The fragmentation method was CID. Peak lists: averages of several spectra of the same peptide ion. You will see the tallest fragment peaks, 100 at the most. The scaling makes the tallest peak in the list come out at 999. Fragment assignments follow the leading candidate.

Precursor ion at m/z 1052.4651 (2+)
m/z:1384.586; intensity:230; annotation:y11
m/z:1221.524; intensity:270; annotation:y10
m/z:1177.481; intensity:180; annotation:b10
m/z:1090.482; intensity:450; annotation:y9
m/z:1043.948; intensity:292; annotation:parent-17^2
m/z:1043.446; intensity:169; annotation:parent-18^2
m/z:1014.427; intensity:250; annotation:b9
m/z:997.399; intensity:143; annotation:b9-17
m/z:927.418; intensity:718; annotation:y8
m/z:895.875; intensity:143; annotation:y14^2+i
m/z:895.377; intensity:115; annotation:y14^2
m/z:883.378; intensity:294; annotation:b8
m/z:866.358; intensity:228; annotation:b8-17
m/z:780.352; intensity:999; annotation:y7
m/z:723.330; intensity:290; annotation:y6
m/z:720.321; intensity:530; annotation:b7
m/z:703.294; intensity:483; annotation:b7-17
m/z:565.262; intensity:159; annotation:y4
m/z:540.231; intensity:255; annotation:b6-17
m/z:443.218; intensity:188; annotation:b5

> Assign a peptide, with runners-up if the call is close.
GGSLQNYYMYFGGTNFER - near certain

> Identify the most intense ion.
The ion observed at m/z 780.352 is y7. It represents the last 7 residues (GGTNFER), charge 1+.